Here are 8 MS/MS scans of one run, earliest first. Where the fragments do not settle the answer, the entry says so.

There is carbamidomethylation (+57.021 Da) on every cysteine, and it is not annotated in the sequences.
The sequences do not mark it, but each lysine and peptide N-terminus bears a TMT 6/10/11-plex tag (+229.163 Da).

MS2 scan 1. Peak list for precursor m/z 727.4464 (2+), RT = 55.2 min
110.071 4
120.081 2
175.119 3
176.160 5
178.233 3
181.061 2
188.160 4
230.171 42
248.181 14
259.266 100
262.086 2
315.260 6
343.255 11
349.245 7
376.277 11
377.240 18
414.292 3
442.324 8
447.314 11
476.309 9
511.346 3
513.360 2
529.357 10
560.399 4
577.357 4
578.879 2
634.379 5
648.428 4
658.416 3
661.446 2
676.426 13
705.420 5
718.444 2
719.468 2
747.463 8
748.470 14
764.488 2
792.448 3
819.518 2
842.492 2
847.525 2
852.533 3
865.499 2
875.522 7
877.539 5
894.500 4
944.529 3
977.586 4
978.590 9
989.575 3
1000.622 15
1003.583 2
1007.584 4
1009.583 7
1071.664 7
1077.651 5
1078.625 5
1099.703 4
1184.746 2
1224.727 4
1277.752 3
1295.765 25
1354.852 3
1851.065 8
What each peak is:
- 120.081: F immonium
- 230.171: cleaved tag
- 349.245: a_1
- 376.277: y_1
- 377.240: b_1
- 447.314: y_2
- 476.309: b_2
- 560.399: y_3
- 577.357: b_3
- 634.379: b_4
- 661.446: y_4
- 705.420: b_5
- 792.448: b_6
- 819.518: y_6
- 977.586: y_8
- 978.590: y_8 M+1
Putative IDs: {"FVTGASTIAK as its M+1 isotope": "99%"}
Modified residues: only the fixed ones; Elemental formula: C61[13C]8H115N13[15N]2O18; Protein's organism: Bacillus subtilis

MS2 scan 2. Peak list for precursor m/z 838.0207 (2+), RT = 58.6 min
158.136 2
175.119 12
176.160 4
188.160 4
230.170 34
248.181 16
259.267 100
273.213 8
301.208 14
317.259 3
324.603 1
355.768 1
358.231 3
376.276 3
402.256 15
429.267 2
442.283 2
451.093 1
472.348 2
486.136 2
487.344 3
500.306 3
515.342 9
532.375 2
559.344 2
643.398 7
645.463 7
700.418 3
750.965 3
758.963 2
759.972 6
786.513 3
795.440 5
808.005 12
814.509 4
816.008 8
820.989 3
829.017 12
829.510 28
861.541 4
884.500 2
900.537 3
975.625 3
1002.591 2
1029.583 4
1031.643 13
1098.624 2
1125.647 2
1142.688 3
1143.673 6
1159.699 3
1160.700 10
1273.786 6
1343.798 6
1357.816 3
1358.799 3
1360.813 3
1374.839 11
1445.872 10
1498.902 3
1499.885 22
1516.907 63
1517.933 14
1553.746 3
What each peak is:
- 175.119: y_1
- 230.170: cleaved tag
- 273.213: a_1
- 301.208: b_1
- 402.256: b_2
- 487.344: a_3
- 515.342: b_3
- 532.375: y_2
- 643.398: b_4
- 645.463: y_3
- 700.418: b_5
- 829.017: prec-17^2
- 861.541: y_5
- 900.537: b_7
- 1029.583: b_8
- 1031.643: y_7
- 1125.647: b_9-17
- 1142.688: y_8-17
- 1159.699: y_8
- 1160.700: y_8 M+1
Putative IDs: {"ATLQGLSELKR as its M+1 isotope": "99%"}
Modified residues: only the fixed ones; Elemental formula: C68[13C]8H134N18[15N]2O21; Protein's organism: Bacillus subtilis

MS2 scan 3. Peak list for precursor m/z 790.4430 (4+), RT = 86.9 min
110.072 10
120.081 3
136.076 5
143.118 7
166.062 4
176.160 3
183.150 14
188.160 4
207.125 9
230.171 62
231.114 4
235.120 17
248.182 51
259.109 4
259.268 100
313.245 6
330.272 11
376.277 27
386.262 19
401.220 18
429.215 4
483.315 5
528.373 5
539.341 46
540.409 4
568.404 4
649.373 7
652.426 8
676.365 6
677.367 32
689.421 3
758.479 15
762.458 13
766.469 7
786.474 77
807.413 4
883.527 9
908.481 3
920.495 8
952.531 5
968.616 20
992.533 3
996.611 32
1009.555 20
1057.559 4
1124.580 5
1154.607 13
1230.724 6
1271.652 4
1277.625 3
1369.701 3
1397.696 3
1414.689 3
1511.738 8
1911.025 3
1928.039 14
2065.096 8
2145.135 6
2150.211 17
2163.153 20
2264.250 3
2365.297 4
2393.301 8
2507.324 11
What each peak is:
- 110.072: H immonium
- 120.081: F immonium
- 136.076: Y immonium
- 230.171: cleaved tag
- 376.277: y_1
- 528.373: internal GIK
- 539.341: y_2
- 568.404: internal IKP
- 652.426: y_3
- 766.469: y_4
- 952.531: y_6
- 992.533: y_7-17
- 1009.555: y_7
- 1124.580: y_8
- 1271.652: y_9
- 2150.211: b_15
- 2264.250: b_17
- 2365.297: a_18
- 2393.301: b_18
- 2507.324: b_19
Putative IDs: {"Q[-17.0265]FGIKPIPHIESVFDGGENIYK": "30%"}

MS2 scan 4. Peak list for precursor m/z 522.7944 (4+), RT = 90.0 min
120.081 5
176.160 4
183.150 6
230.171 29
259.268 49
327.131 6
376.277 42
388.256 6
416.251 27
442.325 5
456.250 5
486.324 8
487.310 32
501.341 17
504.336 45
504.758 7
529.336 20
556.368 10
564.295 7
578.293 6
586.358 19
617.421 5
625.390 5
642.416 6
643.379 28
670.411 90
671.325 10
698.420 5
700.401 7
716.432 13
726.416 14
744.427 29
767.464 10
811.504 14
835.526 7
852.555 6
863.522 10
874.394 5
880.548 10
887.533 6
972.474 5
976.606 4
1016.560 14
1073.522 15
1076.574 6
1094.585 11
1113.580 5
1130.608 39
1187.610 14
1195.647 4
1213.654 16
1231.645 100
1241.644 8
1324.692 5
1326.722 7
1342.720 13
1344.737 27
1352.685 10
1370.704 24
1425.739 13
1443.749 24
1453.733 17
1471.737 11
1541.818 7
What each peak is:
- 120.081: F immonium
- 230.171: cleaved tag
- 376.277: y_1
- 388.256: a_1
- 416.251: b_1
- 486.324: y_2-18
- 487.310: y_2-17
- 501.341: a_2
- 504.336: y_2
- 529.336: b_2
- 586.358: b_3
- 617.421: y_3
- 643.379: b_4
- 716.432: a_5
- 726.416: b_5-18
- 744.427: b_5
- 1016.560: y_6
- 1113.580: y_7-17
- 1130.608: y_7
- 1213.654: y_8-18
- 1231.645: y_8
- 1326.722: y_9-18
- 1344.737: y_9
- 1352.685: b_10-18
- 1370.704: b_10
- 1443.749: a_11
- 1453.733: b_11-18
- 1471.737: b_11
- 1541.818: y_12-18
Putative IDs: {"WLGGTLTNFETIQK and a sodium ion in place of a proton (+21.982 Da), position not fixed by the fragments": "90%"}
Protein's organism: Bacillus subtilis

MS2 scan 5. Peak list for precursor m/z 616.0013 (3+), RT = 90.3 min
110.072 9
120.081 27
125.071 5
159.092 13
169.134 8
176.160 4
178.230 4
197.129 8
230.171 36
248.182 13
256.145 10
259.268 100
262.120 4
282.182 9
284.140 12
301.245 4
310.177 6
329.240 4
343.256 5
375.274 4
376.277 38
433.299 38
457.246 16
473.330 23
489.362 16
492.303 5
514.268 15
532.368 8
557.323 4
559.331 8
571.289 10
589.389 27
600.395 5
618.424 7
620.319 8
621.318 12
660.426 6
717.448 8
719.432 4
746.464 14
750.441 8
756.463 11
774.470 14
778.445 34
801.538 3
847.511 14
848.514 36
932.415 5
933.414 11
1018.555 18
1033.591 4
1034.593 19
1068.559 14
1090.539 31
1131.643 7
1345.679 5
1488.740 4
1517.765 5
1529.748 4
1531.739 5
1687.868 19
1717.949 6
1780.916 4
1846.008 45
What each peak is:
- 120.081: F immonium
- 159.092: W immonium
- 230.171: cleaved tag
- 301.245: a_1
- 329.240: b_1
- 376.277: y_1
- 473.330: y_2
- 492.303: b_2
- 621.318: y_8^2
- 719.432: b_4
- 756.463: y_4
- 1090.539: b_7
- 1517.765: y_10
- 1846.008: prec
Putative IDs: {"VYLNFSDPWPK with a sodium ion in place of a proton (+21.982 Da); the site is not settled": "90%"}
Protein's organism: Bacillus subtilis

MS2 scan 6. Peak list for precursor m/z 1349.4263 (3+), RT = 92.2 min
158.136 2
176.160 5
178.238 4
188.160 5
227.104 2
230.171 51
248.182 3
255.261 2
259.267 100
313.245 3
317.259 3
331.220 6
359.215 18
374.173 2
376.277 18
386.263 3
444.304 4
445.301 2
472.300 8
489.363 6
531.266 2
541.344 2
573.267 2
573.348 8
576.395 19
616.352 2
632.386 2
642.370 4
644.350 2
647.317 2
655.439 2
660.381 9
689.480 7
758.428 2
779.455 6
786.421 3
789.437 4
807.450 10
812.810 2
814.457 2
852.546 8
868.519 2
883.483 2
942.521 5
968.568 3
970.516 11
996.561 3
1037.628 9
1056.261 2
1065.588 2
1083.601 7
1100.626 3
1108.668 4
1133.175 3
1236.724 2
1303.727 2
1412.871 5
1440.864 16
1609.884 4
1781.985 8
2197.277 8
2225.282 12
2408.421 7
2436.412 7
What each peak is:
- 227.104: internal PE
- 230.171: cleaved tag
- 331.220: a_1
- 359.215: b_1
- 374.173: internal PEF
- 376.277: y_1
- 444.304: a_2
- 445.301: internal SK
- 472.300: b_2
- 489.363: y_2
- 573.267: internal PEFQA
- 573.348: b_3
- 576.395: y_3
- 632.386: a_4
- 642.370: b_4-18
- 655.439: internal SKPL
- 660.381: b_4
- 689.480: y_4
- 779.455: a_5
- 786.421: internal PEDSK
- 789.437: b_5-18
- 807.450: b_5
- 852.546: y_5
- 883.483: internal PEDSKP
- 942.521: a_6
- 970.516: b_6
- 1037.628: y_7
- 1065.588: b_7-18
- 1083.601: b_7
- 1108.668: y_8
- 1236.724: y_9
- 1412.871: a_8
- 1440.864: b_8
- 1609.884: y_12
- 1781.985: b_11
- 2408.421: a_15
- 2436.412: b_15
Putative IDs: {"EITSFYLKPEDSKPLPEFQAGQYISIK as its M+1 isotope": "99%"}
Modified residues: only the fixed ones; Elemental formula: C178[13C]16H302N36[15N]4O52; Protein's organism: Bacillus subtilis

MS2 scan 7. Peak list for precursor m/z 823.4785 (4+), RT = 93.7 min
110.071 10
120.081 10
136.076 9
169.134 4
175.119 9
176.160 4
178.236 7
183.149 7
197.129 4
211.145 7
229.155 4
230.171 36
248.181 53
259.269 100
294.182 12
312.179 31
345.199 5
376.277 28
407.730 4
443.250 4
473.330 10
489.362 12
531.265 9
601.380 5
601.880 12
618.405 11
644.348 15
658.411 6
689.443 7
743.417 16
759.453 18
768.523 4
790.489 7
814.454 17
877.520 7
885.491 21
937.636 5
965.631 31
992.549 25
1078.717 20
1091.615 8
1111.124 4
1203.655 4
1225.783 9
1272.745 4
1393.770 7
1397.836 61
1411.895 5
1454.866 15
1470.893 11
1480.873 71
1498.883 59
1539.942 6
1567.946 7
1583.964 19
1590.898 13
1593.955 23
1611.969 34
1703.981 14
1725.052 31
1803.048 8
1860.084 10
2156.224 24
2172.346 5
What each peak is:
- 110.071: H immonium
- 120.081: F immonium
- 136.076: Y immonium
- 183.149: internal IP-28
- 211.145: internal IP
- 230.171: cleaved tag
- 376.277: y_1
- 443.250: internal DTII
- 489.362: y_2
- 601.380: y_3-17
- 618.405: y_3
- 689.443: y_4
- 790.489: y_5
- 877.520: y_6
- 937.636: a_4
- 965.631: b_4
- 992.549: y_7
- 1078.717: b_5
- 1091.615: y_8
- 1225.783: b_6
- 1397.836: b_8
- 1470.893: a_9
- 1480.873: b_9-18
- 1498.883: b_9
- 1583.964: a_10
- 1593.955: b_10-18
- 1611.969: b_10
- 1725.052: b_11
Putative IDs: {"KLQHIFGDTIIPLTYVN[+0.9840]STAEIK as its M+1 isotope": "90%"}
Modified residues: deamidation on N17; Elemental formula: C144[13C]12H252N31[15N]3O42; Protein's organism: Bacillus subtilis

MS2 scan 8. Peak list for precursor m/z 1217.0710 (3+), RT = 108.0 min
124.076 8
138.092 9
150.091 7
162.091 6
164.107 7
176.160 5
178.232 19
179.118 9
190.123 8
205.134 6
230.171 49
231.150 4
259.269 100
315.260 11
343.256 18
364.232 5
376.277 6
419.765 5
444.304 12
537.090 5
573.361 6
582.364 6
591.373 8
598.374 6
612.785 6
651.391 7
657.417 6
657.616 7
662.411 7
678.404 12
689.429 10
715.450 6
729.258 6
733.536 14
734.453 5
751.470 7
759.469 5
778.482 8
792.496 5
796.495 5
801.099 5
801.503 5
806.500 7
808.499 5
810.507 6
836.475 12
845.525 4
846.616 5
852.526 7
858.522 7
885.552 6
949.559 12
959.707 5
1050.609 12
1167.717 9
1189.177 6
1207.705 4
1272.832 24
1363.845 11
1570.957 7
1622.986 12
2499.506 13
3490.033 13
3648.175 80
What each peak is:
- 230.171: cleaved tag
- 315.260: a_1
- 343.256: b_1
- 376.277: y_1
- 444.304: b_2
- 573.361: b_3-18
- 591.373: b_3
- 657.417: internal ELGK
- 678.404: b_4
- 733.536: y_2
- 836.475: b_6
- 846.616: y_3
- 949.559: b_7
- 959.707: y_4
- 1050.609: b_8
- 1272.832: y_7
- 2499.506: y_17
- 3648.175: prec
Putative IDs: {"ITFSGTLTVGALAEELGKEPSELIKK as its M+1 isotope": "45%", "ITFSGTLTVGALAEELGKEPSEIIKK as its M+1 isotope": "45%"}
The sequence fits with Ile and with Leu.

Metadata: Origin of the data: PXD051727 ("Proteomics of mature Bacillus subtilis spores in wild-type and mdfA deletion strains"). The sample comes from Bacillus subtilis PY79. Recorded for this sample: strain: PY79; material: mature spores; extract: high pH reversed-phase peptide fraction; fraction: 7. The digest was prepared with trypsin. Measured on Orbitrap Fusion.